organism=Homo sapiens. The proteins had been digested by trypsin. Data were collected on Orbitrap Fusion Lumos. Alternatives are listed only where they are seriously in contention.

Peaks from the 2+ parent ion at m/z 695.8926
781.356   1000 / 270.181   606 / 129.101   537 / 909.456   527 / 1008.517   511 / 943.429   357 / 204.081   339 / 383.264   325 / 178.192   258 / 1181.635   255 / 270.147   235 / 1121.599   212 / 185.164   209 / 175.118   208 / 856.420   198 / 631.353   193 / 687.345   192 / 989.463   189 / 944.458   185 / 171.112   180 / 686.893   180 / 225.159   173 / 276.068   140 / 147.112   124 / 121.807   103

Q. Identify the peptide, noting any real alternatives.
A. VAVLVKPEHENR (0.99)

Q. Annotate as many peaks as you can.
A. 171.11 = b2, 175.12 = y1, 270.18 = b3, 383.26 = b4, 686.89 = prec-H2O++, 781.36 = y6, 909.46 = y7, 1008.52 = y8, 1121.60 = y9

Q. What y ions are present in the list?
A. y1, y6, y7, y8 and y9.

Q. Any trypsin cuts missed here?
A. No.

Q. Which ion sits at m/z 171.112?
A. The peak at m/z 171.112 is the ion b2, which here means the first 2 residues (VA), charge 1+.